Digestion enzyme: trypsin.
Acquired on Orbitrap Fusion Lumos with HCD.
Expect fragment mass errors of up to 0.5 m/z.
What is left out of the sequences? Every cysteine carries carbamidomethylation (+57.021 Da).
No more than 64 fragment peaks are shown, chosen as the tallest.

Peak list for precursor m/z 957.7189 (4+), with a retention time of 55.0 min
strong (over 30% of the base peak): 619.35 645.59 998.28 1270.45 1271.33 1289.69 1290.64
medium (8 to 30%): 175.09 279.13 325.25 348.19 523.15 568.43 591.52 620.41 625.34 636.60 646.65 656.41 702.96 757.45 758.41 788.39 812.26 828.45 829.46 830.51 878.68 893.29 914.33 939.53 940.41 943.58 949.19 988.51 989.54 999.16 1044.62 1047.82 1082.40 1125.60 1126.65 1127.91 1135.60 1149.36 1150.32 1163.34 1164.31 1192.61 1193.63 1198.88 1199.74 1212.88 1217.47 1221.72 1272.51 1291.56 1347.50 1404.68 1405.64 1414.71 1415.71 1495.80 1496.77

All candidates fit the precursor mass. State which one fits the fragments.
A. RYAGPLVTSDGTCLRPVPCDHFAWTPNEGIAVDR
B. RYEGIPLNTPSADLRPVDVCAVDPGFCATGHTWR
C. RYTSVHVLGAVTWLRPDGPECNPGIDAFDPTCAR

RYEGIPLNTPSADLRPVDVCAVDPGFCATGHTWR, labeled B. Matching b and y ions: 3 for A, 26 for B and 6 for C.

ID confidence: 0.99
Peak identities: y1 (175.09) | y9 2+ (568.43) | b5 (619.35) | b5 isotope (620.41) | y11 2+ (645.59) | y5 (656.41) | y12 2+ (702.96) | y6 (757.45) | y6 isotope (758.41) | y7 (828.45) | b7 (829.46) | b7 isotope (830.51) | b17 2+ (940.41) | b8 (943.58) | y8 (988.51) | y8 isotope (989.54) | b18 2+ (998.28) | b9 (1044.62) | b19 2+ (1047.82) | b20 2+ (1127.91) | y9 (1135.60) | b21 2+ (1163.34) | y10 (1192.61) | y10 isotope (1193.63) | b22 2+ (1212.88) | b23 2+ (1270.45) | y11 (1289.69) | y11 isotope (1290.64) | b25 2+ (1347.50) | y12 (1404.68) | y12 isotope (1405.64) | b13 (1414.71) | b13 isotope (1415.71)